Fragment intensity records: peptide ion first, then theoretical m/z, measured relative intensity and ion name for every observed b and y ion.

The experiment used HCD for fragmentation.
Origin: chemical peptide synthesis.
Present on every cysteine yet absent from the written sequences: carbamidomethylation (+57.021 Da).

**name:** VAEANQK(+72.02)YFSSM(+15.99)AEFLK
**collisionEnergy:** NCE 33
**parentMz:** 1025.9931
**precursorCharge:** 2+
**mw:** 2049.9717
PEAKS
1238.5762 <1.000> = y10; 1075.5128 <0.899> = y9;
171.1128 <0.652> = b2; 928.4445 <0.604> = y8;
407.2653 <0.539> = y3; 300.1554 <0.534> = b3;
147.1128 <0.353> = y1; 607.3450 <0.343> = y5;
1438.6923 <0.336> = y11; 841.4124 <0.303> = y7;
260.1969 <0.274> = y2; 485.2354 <0.225> = b5;
536.3079 <0.206> = y4; 371.1925 <0.198> = b4;
613.2940 <0.182> = b6; 813.4101 <0.110> = b7;
754.3804 <0.098> = y6; 1566.7509 <0.097> = y12;
1680.7938 <0.079> = y13
$$$$

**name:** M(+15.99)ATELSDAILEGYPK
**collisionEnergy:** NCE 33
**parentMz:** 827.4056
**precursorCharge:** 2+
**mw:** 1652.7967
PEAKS
244.1656 <1.000> = y2; 219.0798 <0.962> = b2;
147.1128 <0.739> = y1; 1092.5571 <0.536> = y10;
464.2504 <0.338> = y4; 1205.6412 <0.299> = y11;
1005.5251 <0.246> = y9; 1435.7314 <0.243> = y13;
593.2930 <0.214> = y5; 890.4982 <0.204> = y8;
1190.5609 <0.177> = b11; 706.3770 <0.148> = y6;
320.1275 <0.139> = b3; 407.2289 <0.134> = y3;
819.4611 <0.122> = y7
$$$$

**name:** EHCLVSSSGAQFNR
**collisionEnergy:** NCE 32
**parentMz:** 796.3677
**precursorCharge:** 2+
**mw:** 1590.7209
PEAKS
953.4435 <1.000> = y9; 267.1088 <0.540> = b2;
1052.5120 <0.540> = y10; 1325.6267 <0.490> = y12;
427.1394 <0.420> = b3; 1165.5961 <0.340> = y11;
866.4115 <0.220> = y8; 540.2235 <0.180> = b4;
779.3795 <0.160> = y7; 639.2919 <0.140> = b5;
731.8464 <0.140> = y13²⁺; 692.3475 <0.090> = y6;
175.1190 <0.050> = y1; 436.2303 <0.050> = y3;
289.1619 <0.030> = y2; 564.2889 <0.030> = y4;
635.3260 <0.020> = y5; 726.3239 <0.020> = b6
$$$$

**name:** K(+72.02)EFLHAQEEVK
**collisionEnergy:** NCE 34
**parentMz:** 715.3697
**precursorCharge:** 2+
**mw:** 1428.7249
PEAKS
840.4210 <1.000> = y7; 477.2344 <0.914> = b3;
330.1660 <0.804> = b2; 1184.5582 <0.755> = b9;
703.3621 <0.707> = y6; 147.1128 <0.705> = y1;
1100.5735 <0.574> = y9; 246.1812 <0.530> = y2;
953.5051 <0.413> = y8; 727.3774 <0.359> = b5;
1055.5156 <0.330> = b8; 528.2615 <0.295> = b8²⁺;
798.4145 <0.264> = b6; 420.7141 <0.226> = y7²⁺;
926.4730 <0.223> = b7; 632.3250 <0.219> = y5;
550.7904 <0.208> = y9²⁺; 1229.6161 <0.176> = y10;
1283.6266 <0.173> = b10; 592.7828 <0.151> = b9²⁺;
615.3117 <0.145> = y10²⁺; 504.2664 <0.132> = y4;
463.7402 <0.130> = b7²⁺; 375.2238 <0.082> = y3;
590.3184 <0.077> = b4; 642.3170 <0.031> = b10²⁺
$$$$

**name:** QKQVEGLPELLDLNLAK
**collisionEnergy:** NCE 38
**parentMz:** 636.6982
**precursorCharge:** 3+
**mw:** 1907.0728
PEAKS
673.3879 <1.000> = y6; 786.4720 <0.950> = y7;
899.5560 <0.800> = y8; 558.3610 <0.650> = y5;
445.2769 <0.450> = y4; 1028.5986 <0.430> = y9;
218.1499 <0.410> = y2; 331.2340 <0.350> = y3;
563.3293 <0.340> = y10²⁺; 147.1128 <0.330> = y1;
1125.6514 <0.330> = y10; 783.4359 <0.300> = b7;
385.2194 <0.180> = b3; 257.1608 <0.130> = b2;
670.3519 <0.120> = b6; 1009.5313 <0.110> = b9;
881.4909 <0.070> = b16²⁺; 484.2878 <0.060> = b4;
613.3304 <0.060> = b5; 880.4887 <0.030> = b8;
392.2216 <0.020> = b7²⁺
$$$$

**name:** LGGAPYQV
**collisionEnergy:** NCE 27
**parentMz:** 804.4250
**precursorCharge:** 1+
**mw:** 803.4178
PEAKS
506.2609 <1.000> = y4; 246.1448 <0.260> = y2;
559.2875 <0.150> = b6; 228.1343 <0.120> = b3;
687.3461 <0.120> = b7; 299.1714 <0.060> = b4;
396.2242 <0.060> = b5; 409.2082 <0.060> = y3;
577.2980 <0.050> = y5; 634.3195 <0.040> = y6
$$$$

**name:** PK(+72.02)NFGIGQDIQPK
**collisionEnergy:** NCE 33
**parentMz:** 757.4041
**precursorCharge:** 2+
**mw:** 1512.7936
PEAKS
244.1656 <1.000> = y2; 147.1128 <0.964> = y1;
298.1761 <0.656> = b2; 412.2191 <0.396> = b3;
785.4152 <0.289> = y7; 786.4145 <0.286> = b7;
955.5208 <0.230> = y9; 1216.6321 <0.157> = y11;
600.3351 <0.151> = y5; 559.2875 <0.139> = b4;
485.3082 <0.133> = y4; 616.3090 <0.102> = b5;
372.2242 <0.098> = y3; 1102.5891 <0.073> = y10
$$$$

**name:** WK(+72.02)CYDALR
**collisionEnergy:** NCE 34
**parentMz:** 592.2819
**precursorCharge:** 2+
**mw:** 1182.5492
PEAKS
175.1190 <1.000> = y1; 637.3304 <0.218> = y5;
359.2401 <0.196> = y3; 288.2030 <0.110> = y2;
474.2671 <0.104> = y4; 387.2027 <0.099> = b2
$$$$

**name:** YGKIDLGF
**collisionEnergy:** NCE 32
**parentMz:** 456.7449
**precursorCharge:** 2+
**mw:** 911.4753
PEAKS
166.0863 <1.000> = y1; 223.1077 <0.410> = y2;
577.2980 <0.240> = b5; 749.4192 <0.230> = y7;
747.4036 <0.120> = b7; 462.2711 <0.100> = b4;
690.3821 <0.090> = b6; 349.1870 <0.060> = b3;
692.3978 <0.050> = y6; 221.0921 <0.040> = b2;
289.1526 <0.020> = b5²⁺; 336.1918 <0.020> = y3;
451.2187 <0.020> = y4; 564.3028 <0.010> = y5
$$$$